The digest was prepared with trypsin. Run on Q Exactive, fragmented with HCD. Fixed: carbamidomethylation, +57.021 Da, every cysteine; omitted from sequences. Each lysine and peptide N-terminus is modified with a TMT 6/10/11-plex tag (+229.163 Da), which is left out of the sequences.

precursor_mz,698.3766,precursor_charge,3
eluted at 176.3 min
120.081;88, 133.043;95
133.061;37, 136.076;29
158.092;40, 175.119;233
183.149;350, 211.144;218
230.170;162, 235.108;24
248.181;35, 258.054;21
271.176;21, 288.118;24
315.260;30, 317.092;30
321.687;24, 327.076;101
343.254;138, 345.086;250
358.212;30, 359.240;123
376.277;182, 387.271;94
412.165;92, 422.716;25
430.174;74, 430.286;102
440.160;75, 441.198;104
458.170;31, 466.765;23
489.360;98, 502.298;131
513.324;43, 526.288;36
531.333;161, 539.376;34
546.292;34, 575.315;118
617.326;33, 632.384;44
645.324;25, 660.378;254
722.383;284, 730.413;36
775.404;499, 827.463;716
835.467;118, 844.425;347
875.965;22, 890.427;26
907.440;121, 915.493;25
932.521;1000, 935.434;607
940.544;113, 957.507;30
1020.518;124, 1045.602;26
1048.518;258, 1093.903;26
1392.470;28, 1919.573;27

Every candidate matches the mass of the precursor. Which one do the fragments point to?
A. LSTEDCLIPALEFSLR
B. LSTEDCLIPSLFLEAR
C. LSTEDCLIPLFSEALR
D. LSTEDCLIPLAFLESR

C

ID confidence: 99%
Annotated peaks: 932.521 is y8; 935.434 is b6; 775.404 is b5; 183.149 is int(IP-CO); 722.383 is y6; 1048.518 is b7; 660.378 is b4; 175.119 is y1; 211.144 is int(IP); 230.170 is whole tag; 531.333 is b3; 343.254 is b1; 1020.518 is a7; 359.240 is y3; 907.440 is a6; 835.467 is y7; 575.315 is y5; 430.286 is b2; 133.043 is Imm-C(cam); 120.081 is Imm-F; 632.384 is a4; 513.324 is b3-H2O; 158.092 is y1-NH3; 315.260 is a1; 358.212 is int(PLF); 1045.602 is y9; 645.324 is int(PLFSEA); 915.493 is y8-NH3; 235.108 is int(FS); 288.118 is int(SEA); 466.765 is y8(2+); 271.176 is y2-NH3